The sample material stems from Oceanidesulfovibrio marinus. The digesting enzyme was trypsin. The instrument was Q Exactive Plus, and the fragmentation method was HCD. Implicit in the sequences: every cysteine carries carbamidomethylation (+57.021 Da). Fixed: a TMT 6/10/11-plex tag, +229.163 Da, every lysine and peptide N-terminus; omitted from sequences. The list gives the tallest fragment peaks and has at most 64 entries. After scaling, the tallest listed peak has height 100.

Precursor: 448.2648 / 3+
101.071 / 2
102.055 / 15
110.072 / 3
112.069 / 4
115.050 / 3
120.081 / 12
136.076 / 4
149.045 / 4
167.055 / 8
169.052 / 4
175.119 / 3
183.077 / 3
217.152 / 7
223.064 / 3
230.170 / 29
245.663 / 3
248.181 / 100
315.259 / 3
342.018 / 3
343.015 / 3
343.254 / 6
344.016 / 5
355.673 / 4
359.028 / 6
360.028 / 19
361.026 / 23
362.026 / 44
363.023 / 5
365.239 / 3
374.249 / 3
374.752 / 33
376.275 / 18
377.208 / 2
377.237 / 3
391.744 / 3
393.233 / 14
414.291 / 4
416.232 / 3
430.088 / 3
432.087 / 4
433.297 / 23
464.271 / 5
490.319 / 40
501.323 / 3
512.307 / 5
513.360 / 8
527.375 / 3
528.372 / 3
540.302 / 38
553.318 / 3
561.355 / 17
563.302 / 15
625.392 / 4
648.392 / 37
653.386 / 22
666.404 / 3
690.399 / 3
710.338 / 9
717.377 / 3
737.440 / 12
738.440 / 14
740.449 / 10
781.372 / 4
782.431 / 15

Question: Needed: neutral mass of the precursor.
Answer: Neutral mass = 3 × (m/z − 1.00728) = 1341.773 Da.

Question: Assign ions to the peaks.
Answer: y1 +K (376.275) | y2 +G (433.297) | y2²⁺ (217.152) | y3 +G (490.319) | y3²⁺ (245.663) | y4 +A (561.355) | y5 +E (690.399) | b1 +Y (393.233) | b2 +F (540.302) | b3 +I (653.386) | b4 +E (782.431) | a1 (365.239) | a2 (512.307) | a3 (625.392) | E immonium (102.055) | F immonium (120.081) | Y immonium (136.076) | cleaved tag (230.170)

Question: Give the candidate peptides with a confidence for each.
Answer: YFIEAGGK
Assignment confidence: 99%

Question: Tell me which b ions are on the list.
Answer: b1, b2, b3 and b4.

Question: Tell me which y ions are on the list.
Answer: y1, y2, y3, y4 and y5.

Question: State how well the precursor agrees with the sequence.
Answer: The theoretical value, m/z 448.2639, yields a relative error of +2.0 ppm.